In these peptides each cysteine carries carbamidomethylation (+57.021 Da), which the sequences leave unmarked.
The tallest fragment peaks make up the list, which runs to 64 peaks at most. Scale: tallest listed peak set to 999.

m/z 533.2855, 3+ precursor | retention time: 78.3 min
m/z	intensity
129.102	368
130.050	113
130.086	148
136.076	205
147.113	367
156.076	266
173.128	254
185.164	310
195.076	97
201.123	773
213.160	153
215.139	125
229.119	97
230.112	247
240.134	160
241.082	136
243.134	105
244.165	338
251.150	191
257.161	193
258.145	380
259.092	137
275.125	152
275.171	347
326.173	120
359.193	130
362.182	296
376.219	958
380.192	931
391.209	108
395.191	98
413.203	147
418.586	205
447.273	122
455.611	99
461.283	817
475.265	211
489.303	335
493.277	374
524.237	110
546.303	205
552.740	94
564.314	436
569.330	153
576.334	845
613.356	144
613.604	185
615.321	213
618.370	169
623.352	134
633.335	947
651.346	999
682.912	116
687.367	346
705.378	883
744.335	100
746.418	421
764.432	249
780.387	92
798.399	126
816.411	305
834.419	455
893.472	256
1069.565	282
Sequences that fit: {"ELHIASLEESLTQK": "secure"}
Modifications: none
Chemical formula: C69H116N18O25
Theoretical neutral mass: 1596.8359 Da
Bond coverage: 12 of 13
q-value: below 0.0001
Source protein: Uncharacterized protein LOC113504913 (LOC113504913, A0A7E5WSE6)
Location: 1731-1744
Precursor neutral mass: 1596.835 Da
Residues the ladder does not order: E1-L2
Assignments: y1 147.113; y2 275.171; y3 376.219; y4 489.303; y5 576.334; y6 705.378; y7 834.419; b2 243.134; b3 380.192; b4 493.277; b5 564.314; b6 651.346; b6^2+ 326.173; b7 764.432; b8 893.472; y1-H2O 129.102; y1-NH3 130.086; y2-H2O 257.161; y2-NH3 258.145; y3-NH3 359.193; y6-H2O 687.367; y7-H2O 816.411; b3-H2O 362.182; b4-H2O 475.265; b5-H2O 546.303; b6-H2O 633.335; b7-H2O 746.418; a2 215.139; a6 623.352; int. SL-CO 173.128; int. SL 201.123; int. TQ 230.112; int. EE-H2O 241.082; int. LH 251.150; int. EE 259.092

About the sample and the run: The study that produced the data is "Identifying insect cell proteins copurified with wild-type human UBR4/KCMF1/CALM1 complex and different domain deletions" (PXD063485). This sample is of Trichoplusia ni origin. Experimental condition: strain: High Five cells; material: purified recombinant human UBR4/KCMF1/CALM1 complex with copurified insect proteins; extract: HisTrap affinity and size-exclusion purification. Digestion enzyme: trypsin. Instrument used: Orbitrap Exploris 480. Fragmentation used: HCD.